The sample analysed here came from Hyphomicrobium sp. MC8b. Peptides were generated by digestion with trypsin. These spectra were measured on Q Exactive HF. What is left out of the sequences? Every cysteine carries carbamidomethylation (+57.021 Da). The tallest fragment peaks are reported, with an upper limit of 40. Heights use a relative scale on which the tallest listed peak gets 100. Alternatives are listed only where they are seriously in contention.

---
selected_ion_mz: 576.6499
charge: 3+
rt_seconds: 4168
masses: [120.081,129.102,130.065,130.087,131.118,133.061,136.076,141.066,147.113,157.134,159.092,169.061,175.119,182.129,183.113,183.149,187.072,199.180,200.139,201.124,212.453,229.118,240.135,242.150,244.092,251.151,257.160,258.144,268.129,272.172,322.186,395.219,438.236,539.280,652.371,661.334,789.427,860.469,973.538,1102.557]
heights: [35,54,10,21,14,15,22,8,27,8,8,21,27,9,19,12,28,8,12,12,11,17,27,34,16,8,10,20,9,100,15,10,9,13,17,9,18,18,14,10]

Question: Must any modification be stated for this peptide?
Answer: Nope.

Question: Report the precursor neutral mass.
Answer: Neutral mass = 3 × (m/z − 1.00728) = 1726.928 Da.

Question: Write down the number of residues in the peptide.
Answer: It contains 15 residues.

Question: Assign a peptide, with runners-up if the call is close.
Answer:
1. EGVLQVELAHLTYQK [very strong]

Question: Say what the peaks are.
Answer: y(1)-H2O (129.102); y(1)-NH3 (130.087); imm. Y (136.076); y(1) (147.113); b(2)-H2O (169.061); b(2) (187.072); y(2)-H2O (257.160); a(3) (258.144); b(3)-H2O (268.129); LAH internal (322.186); y(6) 2+ (395.219); y(3) (438.236); y(4) (539.280); y(5) (652.371); y(6) (789.427); y(7) (860.469); y(8) (973.538)

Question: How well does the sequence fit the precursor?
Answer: That is an error of +1.4 ppm, since the calculated m/z is 576.6491.

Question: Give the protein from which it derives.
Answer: GTPase HflX (hflX, A0A1I7NWG1, Hyphomicrobium facile), residues 159 to 173.